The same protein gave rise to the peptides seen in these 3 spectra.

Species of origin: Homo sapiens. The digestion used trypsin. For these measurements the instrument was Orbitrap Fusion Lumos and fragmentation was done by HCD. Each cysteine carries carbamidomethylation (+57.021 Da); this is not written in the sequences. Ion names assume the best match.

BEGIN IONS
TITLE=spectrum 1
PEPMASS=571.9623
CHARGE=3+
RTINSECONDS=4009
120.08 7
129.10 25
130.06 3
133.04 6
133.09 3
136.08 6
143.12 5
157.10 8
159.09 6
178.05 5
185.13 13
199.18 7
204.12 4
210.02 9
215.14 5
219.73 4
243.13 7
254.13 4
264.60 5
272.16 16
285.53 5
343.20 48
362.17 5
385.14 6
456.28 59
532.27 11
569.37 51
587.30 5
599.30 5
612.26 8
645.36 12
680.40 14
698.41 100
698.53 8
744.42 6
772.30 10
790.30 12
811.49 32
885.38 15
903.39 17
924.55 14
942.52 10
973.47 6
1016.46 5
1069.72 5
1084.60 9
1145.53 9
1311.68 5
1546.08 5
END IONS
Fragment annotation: [(129.10, "a2"), (133.04, "immonium C(cam)"), (157.10, "b2"), (185.13, "y1"), (215.14, "int IE-CO"), (243.13, "int IE"), (272.16, "y2"), (343.20, "y3"), (456.28, "y4"), (569.37, "y5"), (612.26, "b7-H2O"), (680.40, "y6-H2O"), (698.41, "y6"), (772.30, "b8-H2O"), (790.30, "b8"), (811.49, "y7"), (885.38, "b9-H2O"), (903.39, "b9"), (1016.46, "b10"), (1084.60, "y9"), (1145.53, "b11")]
Sequence: GVGTDEACLIEILASR[Label:13C(6)15N(4)]
Estimated probability: 99%

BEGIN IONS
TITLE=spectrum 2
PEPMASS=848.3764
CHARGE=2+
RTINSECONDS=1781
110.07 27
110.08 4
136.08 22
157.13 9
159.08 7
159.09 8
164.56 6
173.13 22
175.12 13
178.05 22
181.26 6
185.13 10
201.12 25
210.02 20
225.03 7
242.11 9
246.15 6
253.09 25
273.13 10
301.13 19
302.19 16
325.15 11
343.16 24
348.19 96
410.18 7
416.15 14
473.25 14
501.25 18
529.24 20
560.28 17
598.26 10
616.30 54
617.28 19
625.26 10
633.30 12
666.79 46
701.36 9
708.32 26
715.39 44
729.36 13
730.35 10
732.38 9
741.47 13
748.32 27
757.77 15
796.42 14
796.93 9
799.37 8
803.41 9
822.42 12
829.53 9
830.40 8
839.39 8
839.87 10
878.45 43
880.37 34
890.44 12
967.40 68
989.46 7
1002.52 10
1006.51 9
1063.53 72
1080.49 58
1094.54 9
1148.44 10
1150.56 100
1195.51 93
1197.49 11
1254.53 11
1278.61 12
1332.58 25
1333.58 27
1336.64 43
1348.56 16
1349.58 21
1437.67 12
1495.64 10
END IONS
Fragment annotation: [(110.07, "immonium H"), (136.08, "immonium Y"), (173.13, "a2"), (185.13, "y1"), (201.12, "b2"), (253.09, "int HD"), (273.13, "int YH-CO"), (301.13, "int YH"), (348.19, "y2"), (473.25, "a4"), (501.25, "b4"), (529.24, "int LYHD"), (598.26, "y11^2"), (617.28, "b12^2"), (666.79, "y12^2"), (708.32, "y6"), (729.36, "b6"), (748.32, "y13^2"), (839.87, "prec-NH3^2"), (880.37, "y8"), (967.40, "y9"), (1080.49, "y10"), (1195.51, "y11"), (1332.58, "y12"), (1333.58, "y12 13C"), (1348.56, "b13"), (1495.64, "y13")]
Sequence: SLYHDISGDTSGDYR[Label:13C(6)15N(4)]
Estimated probability: 99%

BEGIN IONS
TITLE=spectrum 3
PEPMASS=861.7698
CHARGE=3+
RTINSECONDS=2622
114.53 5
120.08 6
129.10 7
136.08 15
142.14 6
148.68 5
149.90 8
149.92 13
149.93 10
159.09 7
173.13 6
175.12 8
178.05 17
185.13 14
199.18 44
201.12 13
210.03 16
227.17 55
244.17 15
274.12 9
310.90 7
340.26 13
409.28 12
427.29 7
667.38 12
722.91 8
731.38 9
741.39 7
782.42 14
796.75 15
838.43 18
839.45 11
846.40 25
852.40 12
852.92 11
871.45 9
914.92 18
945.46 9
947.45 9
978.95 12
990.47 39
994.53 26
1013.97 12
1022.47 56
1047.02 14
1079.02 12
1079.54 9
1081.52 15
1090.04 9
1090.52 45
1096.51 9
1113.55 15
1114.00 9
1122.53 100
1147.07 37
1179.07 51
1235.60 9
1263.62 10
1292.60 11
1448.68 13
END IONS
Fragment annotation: [(173.13, "int IS-CO"), (185.13, "y1"), (199.18, "a2"), (201.12, "int IS"), (227.17, "b2"), (340.26, "b3"), (409.28, "b4-H2O"), (427.29, "b4"), (667.38, "y6-CH4SO"), (731.38, "y6"), (846.40, "y7"), (914.92, "y16^2"), (945.46, "y8"), (978.95, "y17^2"), (990.47, "y18-CH4SO^2"), (1013.97, "y18-NH3^2"), (1022.47, "y18^2"), (1047.02, "y19-CH4SO^2"), (1079.02, "y19^2"), (1090.52, "y20-CH4SO^2"), (1114.00, "y20-NH3^2"), (1122.53, "y20^2"), (1147.07, "y21-CH4SO^2"), (1179.07, "y21^2"), (1235.60, "y22^2")]
Sequence: LLISLSQGNR[Label:13C(6)15N(4)]DESTNVDM[Oxidation]SLAQR[Label:13C(6)15N(4)]
Estimated probability: 99%

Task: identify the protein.
Annexin A11 (ANXA11, P50995).

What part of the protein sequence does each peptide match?
GVGTDEACLIEILASR (287-302), LLISLSQGNRDESTNVDMSLAQR (337-359), SLYHDISGDTSGDYR (480-494).

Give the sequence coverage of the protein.
Of 505 residues, they cover 54 (11%).